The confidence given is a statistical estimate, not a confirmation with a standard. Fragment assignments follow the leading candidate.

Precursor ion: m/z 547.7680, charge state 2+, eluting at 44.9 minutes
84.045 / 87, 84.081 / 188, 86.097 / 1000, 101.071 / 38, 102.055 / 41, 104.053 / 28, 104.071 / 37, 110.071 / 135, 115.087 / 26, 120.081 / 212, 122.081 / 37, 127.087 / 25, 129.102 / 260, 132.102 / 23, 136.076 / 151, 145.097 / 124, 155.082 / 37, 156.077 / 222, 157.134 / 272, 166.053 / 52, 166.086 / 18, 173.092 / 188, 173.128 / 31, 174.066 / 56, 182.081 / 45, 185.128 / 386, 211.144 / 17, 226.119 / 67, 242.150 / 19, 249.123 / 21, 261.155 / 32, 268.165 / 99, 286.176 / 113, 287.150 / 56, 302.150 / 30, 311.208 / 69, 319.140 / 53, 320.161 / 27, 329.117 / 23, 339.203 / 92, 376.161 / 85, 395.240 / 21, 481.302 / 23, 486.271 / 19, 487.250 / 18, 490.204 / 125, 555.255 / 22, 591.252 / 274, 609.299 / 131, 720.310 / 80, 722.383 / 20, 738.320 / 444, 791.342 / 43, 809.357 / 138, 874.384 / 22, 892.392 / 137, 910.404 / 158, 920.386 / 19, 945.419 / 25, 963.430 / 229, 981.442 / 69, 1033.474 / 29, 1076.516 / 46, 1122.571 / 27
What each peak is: 86.10 (imm L/I), 110.07 (imm H), 120.08 (imm F), 136.08 (imm Y), 145.10 (int AT-CO), 155.08 (int AT-H2O), 156.08 (y1), 157.13 (a2), 173.09 (int AT), 185.13 (b2), 249.12 (int FT), 268.17 (b3-H2O), 286.18 (b3), 302.15 (int TAF-H2O), 319.14 (y2), 320.16 (int TAF), 339.20 (b4-H2O), 376.16 (y3), 486.27 (b5-H2O), 490.20 (y4), 591.25 (y5), 720.31 (y6-H2O), 738.32 (y6), 791.34 (y7-H2O), 809.36 (y7), 892.39 (y8-H2O), 910.40 (y8), 963.43 (y9-H2O), 981.44 (y9)
Interpretation: IATAFTNGYH 0.99
Monoisotopic mass: 1093.5193 Da; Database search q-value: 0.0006

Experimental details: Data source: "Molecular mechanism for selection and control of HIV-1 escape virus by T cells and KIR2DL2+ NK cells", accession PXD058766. The study's record names Homo sapiens and Human immunodeficiency virus 1. Sample conditions: strain: CD4.221-C*12:02; material: B lymphoblastoid cells; treatment: HIV-1 NL4-3 PolV472A infection; genotype: virus Pol V472A mutant; time: 3 days post infection; extract: HLA class I peptides (W6/32 immunoprecipitation); fraction: odd fraction pool. The workflow contained no protease digestion step. What were the spectra measured on? Q Exactive HF.